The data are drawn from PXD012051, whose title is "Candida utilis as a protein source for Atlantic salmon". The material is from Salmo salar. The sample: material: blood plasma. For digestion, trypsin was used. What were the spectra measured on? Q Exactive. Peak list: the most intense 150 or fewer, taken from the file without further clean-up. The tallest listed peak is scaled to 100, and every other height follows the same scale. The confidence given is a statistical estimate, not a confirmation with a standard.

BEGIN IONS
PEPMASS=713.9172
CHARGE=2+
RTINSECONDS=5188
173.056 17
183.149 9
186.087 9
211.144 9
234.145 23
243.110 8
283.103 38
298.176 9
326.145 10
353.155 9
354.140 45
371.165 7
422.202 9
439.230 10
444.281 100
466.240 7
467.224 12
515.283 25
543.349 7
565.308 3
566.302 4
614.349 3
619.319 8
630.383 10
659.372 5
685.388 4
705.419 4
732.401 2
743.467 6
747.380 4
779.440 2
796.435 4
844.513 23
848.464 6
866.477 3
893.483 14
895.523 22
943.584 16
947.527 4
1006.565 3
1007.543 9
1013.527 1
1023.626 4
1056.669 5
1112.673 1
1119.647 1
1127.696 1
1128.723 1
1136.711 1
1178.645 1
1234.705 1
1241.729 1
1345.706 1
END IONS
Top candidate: QGNALVTLSVPLSK
Match probability: 0.99
Mods: none
Formula: C63H111N17O20
Mass error: +0.5 ppm
Cleavages seen: 10 of 13
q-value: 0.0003
Protein match: Complement C3 (LOC106605128, A0ABM3ETF7)
Location: 516-529
Protein's organism: Salmo salar
Residues the ladder does not order: Q1-G2, P11-L12, S13-K14
Annotated peaks: y2+ 234.145; y4+ 444.281; y5+ 543.349; y6+ 630.383; y7+ 743.467; y8+ 844.513; y9+ 943.584; y10+ 1056.669; y11+ 1127.696; b2+ 186.087; b4+ 371.165; b3-NH3+ 283.103; b4-H2O+ 353.155; b4-NH3+ 354.140; b5-H2O+ 466.240; b5-NH3+ 467.224; b6-H2O+ 565.308; b8-H2O+ 779.440; b9-H2O+ 866.477; int PL-CO 183.149; int PL 211.144; int GNA 243.110; int PLS 298.176